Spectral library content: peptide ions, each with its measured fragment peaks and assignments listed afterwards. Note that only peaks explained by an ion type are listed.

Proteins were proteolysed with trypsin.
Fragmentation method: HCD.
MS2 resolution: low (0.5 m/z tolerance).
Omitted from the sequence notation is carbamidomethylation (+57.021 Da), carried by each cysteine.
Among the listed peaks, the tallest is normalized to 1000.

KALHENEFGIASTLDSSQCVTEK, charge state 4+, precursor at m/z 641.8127
147.15(254) y1
276.14(213) y2
377.15(549) y3
450.24(119) b4
476.34(121) y4 or b8-H2O^2+
513.70(408) b9^2+
570.31(788) b10^2+
605.80(146) b11^2+
634.19(174) y11^2+
636.21(252) y5
649.27(106) b12^2+
677.81(134) y12^2+
764.37(282) y6
822.29(212) b7
851.42(324) y7
938.42(368) y8
969.39(201) b8
1009.43(489) b9-NH3
1010.46(112) b9-NH3 isotope
1026.38(1000) b9
1053.38(354) y9
1111.56(360) a10
1139.55(234) b10
Certainty: 99%